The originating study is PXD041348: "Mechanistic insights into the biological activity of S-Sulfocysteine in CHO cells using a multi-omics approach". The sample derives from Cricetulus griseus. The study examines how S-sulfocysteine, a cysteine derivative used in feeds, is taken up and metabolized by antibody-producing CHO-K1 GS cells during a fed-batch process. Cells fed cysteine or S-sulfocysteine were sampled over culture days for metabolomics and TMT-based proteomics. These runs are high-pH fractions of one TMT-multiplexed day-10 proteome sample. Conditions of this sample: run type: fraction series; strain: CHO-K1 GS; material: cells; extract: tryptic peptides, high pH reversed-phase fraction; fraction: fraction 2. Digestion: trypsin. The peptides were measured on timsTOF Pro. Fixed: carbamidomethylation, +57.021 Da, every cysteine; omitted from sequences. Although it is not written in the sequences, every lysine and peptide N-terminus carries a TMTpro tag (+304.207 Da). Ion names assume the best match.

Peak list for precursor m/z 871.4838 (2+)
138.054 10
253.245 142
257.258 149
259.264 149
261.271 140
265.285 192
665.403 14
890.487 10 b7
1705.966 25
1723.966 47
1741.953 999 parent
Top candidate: SAEAGAVGEQSK
Assignment confidence: 0.60
Precursor neutral mass: 1740.953 Da